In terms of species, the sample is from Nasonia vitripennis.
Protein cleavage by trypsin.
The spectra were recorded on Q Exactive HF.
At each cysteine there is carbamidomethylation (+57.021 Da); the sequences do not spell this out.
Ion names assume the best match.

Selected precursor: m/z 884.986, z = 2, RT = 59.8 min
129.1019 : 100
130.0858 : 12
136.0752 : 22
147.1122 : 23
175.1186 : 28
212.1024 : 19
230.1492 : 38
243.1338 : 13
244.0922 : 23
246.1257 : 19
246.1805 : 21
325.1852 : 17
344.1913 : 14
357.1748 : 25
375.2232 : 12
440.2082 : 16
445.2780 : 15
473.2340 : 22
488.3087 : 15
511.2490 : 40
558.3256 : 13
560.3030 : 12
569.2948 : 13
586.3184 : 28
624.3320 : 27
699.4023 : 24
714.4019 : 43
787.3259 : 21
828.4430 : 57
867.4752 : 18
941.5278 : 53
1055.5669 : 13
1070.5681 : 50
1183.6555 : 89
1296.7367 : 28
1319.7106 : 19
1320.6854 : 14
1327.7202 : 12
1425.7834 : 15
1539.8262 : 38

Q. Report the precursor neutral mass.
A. 1767.957 Da, obtained as 2 × (m/z − 1.00728).

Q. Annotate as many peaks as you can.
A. y1 +K = 147.11; y2 +V = 246.18; y3 +E = 375.22; y4 +I = 488.31; y6 +PE = 714.40; y9 +EIN = 1070.57; y10 +L = 1183.66; y11 +I = 1296.74; y12 +E = 1425.78; y13 +N = 1539.83; b2 +TK = 230.15; b3 +N = 344.19; b4 +E = 473.23; b5 +I = 586.32; b6 +L = 699.40; b7 +E = 828.44; b8 +I = 941.53; b9 +N = 1055.57; y1-H2O = 129.10; y1-NH3 = 130.09; b5-NH3 = 569.29; a5 = 558.33; int. NP = 212.10; int. EI = 243.13; int. NE = 244.09; int. INP = 325.19; int. NEI = 357.17

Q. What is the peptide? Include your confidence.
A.
1. TKNEILEINPEIEVK [near certain, 99%]

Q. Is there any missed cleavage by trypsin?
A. Yes: after K2 (1 in all).